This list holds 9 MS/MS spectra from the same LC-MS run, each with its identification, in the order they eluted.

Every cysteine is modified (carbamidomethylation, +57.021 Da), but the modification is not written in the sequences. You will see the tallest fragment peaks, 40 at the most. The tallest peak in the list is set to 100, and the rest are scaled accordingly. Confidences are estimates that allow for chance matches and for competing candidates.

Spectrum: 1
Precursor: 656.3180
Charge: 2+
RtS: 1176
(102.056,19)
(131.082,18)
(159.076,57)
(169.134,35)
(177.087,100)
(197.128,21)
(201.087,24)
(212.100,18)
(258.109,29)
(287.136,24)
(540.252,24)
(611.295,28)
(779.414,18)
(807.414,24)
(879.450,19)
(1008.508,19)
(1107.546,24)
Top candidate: GPRNDAPVAEGASA (prob. 90%)
Explained intensity: 80%; Bonds covered: 4 of 13; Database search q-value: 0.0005
Explained peaks: 177.09 -> y2 | 159.08 -> y2-H2O | 169.13 -> int PV-CO | 258.11 -> int AEG | 611.30 -> b6 | 201.09 -> int AE | 540.25 -> b5 | 807.41 -> b8 | 287.14 -> y4-H2O | 197.13 -> int PV | 102.06 -> immonium E | 779.41 -> a8

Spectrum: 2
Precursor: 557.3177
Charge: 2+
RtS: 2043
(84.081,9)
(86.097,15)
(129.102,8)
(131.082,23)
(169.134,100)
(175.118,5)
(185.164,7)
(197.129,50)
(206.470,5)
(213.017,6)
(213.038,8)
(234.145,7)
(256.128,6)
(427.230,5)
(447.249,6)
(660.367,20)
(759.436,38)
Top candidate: SAPVVGGVNVSK (prob. 90%)
Explained intensity: 35%; Bonds covered: 4 of 11; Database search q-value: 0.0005
Explained peaks: 759.44 -> y8 | 131.08 -> a2 | 660.37 -> y7 | 84.08 -> immonium K-NH3 | 129.10 -> y1-H2O | 234.15 -> y2 | 256.13 -> b3

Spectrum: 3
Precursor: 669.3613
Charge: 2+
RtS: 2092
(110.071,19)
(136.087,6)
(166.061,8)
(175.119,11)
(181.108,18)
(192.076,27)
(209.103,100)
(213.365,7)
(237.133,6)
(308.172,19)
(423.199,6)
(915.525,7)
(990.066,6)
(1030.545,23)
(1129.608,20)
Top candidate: AHVDAIDEALKR (prob. 90%)
Explained intensity: 74%; Bonds covered: 4 of 11; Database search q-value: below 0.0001
Explained peaks: 209.10 -> b2 | 1030.55 -> y9 | 308.17 -> b3 | 110.07 -> immonium H | 181.11 -> a2 | 175.12 -> y1 | 915.53 -> y8 | 237.13 -> int HV | 423.20 -> b4

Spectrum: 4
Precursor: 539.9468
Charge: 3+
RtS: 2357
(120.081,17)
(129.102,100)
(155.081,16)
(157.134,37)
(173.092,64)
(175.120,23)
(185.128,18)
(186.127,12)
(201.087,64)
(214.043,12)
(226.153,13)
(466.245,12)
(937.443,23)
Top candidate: AEALAPKGEDGIGAYR (prob. 90%)
Explained intensity: 62%; Bonds covered: 4 of 15; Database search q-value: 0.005
Explained peaks: 173.09 -> a2 | 201.09 -> b2 | 157.13 -> int AL-CO | 937.44 -> y9 | 175.12 -> y1 | 185.13 -> int AL | 226.15 -> int PK | 466.25 -> y4

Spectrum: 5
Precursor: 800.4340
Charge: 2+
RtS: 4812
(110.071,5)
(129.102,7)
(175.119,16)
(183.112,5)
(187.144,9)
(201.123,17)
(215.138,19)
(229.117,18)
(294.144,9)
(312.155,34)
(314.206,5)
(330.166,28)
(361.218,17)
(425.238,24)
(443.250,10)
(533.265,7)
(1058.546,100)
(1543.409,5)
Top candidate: EVTLVPIVSEGDVSR (prob. 99%)
Explained intensity: 91%; Bonds covered: 7 of 14; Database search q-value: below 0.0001
Explained peaks: 1058.55 -> y10 | 312.16 -> b3-H2O | 330.17 -> b3 | 425.24 -> b4-H2O | 215.14 -> int TL | 229.12 -> b2 | 201.12 -> a2 | 361.22 -> y3 | 175.12 -> y1 | 443.25 -> b4 | 187.14 -> int TL-CO | 533.27 -> y5 | 314.21 -> int VTL

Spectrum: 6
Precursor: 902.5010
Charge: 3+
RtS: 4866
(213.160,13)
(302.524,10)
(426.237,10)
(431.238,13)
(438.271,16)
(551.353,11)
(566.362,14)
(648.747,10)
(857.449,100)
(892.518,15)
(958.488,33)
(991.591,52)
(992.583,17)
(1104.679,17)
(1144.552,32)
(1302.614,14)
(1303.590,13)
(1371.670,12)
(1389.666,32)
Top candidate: APASVKPGALVIVLSGTGETPETVQAGR (prob. 90%)
Explained intensity: 85%; Bonds covered: 10 of 27; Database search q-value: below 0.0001
Explained peaks: 857.45 -> y8 | 991.59 -> b11 | 958.49 -> y9 | 1144.55 -> y11 | 1389.67 -> y14 | 1104.68 -> b12 | 438.27 -> int PGALV | 892.52 -> b10 | 1302.61 -> y13 | 213.16 -> int LV | 431.24 -> y4 | 1371.67 -> y14-H2O | 551.35 -> int PGALVI | 426.24 -> b5

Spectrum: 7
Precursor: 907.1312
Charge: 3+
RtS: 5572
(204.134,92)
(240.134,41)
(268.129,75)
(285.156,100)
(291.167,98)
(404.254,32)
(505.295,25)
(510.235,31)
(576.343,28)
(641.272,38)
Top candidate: QGVQNMYETDQVRPVLDVAATLSGK (prob. 90%)
Explained intensity: 93%; Bonds covered: 6 of 24; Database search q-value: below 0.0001
Explained peaks: 285.16 -> b3 | 291.17 -> y3 | 204.13 -> y2 | 268.13 -> b3-NH3 | 641.27 -> b6-NH3 | 404.25 -> y4 | 510.24 -> b5-NH3 | 576.34 -> y6 | 505.30 -> y5

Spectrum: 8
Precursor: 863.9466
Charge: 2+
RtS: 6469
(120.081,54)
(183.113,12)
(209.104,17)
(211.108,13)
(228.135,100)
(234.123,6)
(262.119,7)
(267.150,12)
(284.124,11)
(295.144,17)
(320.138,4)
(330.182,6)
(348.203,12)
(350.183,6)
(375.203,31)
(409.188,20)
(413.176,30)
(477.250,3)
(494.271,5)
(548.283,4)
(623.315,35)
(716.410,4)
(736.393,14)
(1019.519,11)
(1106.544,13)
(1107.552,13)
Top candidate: LNFFVSPADLPLHAEG (prob. 90%)
Explained intensity: 91%; Bonds covered: 7 of 15; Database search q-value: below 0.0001
Explained peaks: 228.14 -> b2 | 120.08 -> immonium F | 623.32 -> y6 | 375.20 -> b3 | 413.18 -> y4 | 409.19 -> int NFF | 295.14 -> int FF | 209.10 -> int HA | 736.39 -> y7 | 1107.55 -> y11 M+1 | 211.11 -> b2-NH3 | 1106.54 -> y11 | 348.20 -> int PLH | 267.15 -> int FF-CO | 1019.52 -> y10 | 284.12 -> int PAD | 262.12 -> int NF | 234.12 -> int NF-CO | 548.28 -> int PLHAE

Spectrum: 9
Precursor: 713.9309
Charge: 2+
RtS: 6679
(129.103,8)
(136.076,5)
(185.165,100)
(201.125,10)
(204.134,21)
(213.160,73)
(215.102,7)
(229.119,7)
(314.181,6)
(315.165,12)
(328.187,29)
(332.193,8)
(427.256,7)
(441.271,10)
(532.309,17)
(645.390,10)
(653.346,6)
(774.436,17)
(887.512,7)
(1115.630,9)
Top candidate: VLVDLIELSLQGK (prob. 85%); else VLVDLIELSIQGK (prob. 15%)
Leucine and isoleucine cannot be told apart here.
Explained intensity: 97%; Bonds covered: 9 of 12
Explained peaks for the leading candidate: 185.17 -> a2 | 213.16 -> b2 | 328.19 -> int LVD | 204.13 -> y2 | 774.44 -> y7 | 532.31 -> y5 | 315.17 -> y3-NH3 | 441.27 -> int LVDL | 201.13 -> int LS | 645.39 -> y6 | 1115.63 -> y10 | 129.10 -> y1-H2O | 332.19 -> y3 | 229.12 -> int DL | 887.51 -> y8 | 427.26 -> b4 | 215.10 -> int VD | 314.18 -> y3-H2O

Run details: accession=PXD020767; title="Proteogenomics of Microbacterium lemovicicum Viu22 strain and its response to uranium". The material is from Microbacterium sp. LEw-1055. Conditions of this sample: strain: Viu22. Digestion of the proteins employed trypsin. Instrument for these spectra: Q Exactive HF.